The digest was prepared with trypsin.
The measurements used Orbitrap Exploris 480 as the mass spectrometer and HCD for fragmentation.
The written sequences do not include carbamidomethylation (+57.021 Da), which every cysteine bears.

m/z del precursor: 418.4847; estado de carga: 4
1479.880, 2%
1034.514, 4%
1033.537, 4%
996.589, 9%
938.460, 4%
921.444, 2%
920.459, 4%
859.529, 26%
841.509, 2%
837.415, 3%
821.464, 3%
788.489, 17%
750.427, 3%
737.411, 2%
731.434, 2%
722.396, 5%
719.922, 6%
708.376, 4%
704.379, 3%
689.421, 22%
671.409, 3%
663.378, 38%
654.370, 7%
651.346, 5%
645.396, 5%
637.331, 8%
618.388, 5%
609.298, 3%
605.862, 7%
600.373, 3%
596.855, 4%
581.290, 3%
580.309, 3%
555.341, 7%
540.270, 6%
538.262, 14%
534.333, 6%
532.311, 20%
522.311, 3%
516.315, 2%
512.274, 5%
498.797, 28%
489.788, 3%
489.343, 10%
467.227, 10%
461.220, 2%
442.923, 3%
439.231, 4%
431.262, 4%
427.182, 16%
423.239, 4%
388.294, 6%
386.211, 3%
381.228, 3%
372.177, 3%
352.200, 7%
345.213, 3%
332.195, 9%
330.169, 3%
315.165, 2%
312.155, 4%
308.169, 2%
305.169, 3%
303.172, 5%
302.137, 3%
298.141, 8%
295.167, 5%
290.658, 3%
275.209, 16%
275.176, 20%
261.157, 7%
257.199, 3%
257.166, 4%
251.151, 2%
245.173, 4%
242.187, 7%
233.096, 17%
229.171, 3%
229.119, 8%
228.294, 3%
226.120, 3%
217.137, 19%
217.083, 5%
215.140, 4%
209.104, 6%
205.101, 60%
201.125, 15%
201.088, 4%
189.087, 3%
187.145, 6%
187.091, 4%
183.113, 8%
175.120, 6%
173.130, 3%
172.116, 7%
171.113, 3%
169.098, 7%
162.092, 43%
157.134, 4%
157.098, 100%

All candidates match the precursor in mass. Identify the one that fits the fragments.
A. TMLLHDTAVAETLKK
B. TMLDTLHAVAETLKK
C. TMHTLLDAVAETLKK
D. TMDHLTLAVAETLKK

TMLDTLHAVAETLKK (B). Matched b and y ion counts: 12 for A, 16 for B, 11 for C and 11 for D.

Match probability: 99%
What each peak is: 205.101: a2; 233.096: b2; 245.173: y4++; 257.199: y2-H2O; 275.209: y2; 302.137: AET internal; 312.155: LDT-H2O internal; 330.169: LDT internal; 332.195: y12++++; 345.213: y6++; 352.200: TLH internal; 388.294: y3; 423.239: TLHA internal; 467.227: DTLH internal; 489.343: y4; 489.788: y9-H2O++; 498.797: y9++; 555.341: y10++; 596.855: y11-H2O++; 600.373: y5-H2O; 605.862: y11++; 618.388: y5; 654.370: y12-H2O++; 663.378: y12++; 671.409: y6-H2O; 689.421: y6; 719.922: y13++; 788.489: y7; 841.509: y8-H2O; 859.529: y8; 996.589: y9